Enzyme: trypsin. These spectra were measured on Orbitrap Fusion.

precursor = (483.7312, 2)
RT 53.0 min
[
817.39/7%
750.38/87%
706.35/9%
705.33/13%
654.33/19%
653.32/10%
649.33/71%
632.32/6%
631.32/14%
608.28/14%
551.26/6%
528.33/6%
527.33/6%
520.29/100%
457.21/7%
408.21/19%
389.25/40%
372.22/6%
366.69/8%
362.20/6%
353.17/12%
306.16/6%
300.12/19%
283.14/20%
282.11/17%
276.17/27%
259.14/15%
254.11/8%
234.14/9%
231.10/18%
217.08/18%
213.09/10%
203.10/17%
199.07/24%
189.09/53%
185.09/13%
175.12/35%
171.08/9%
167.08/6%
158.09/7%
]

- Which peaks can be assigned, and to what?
  175.12 (y1), 276.17 (y2), 389.25 (y3), 520.29 (y4), 649.33 (y5), 750.38 (y6), 217.08 (b2), 158.09 (y1-NH3), 259.14 (y2-NH3), 372.22 (y3-NH3), 631.32 (y5-H2O), 366.69 (y6-H2O²⁺), 199.07 (b2-H2O), 300.12 (b3-H2O), 189.09 (a2), 185.09 (internal TT-H2O), 203.10 (internal TT), 213.09 (internal TE-H2O), 231.10 (internal TE)

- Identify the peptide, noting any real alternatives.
  1. DTTEMLTR | 99%

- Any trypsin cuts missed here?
  It has none.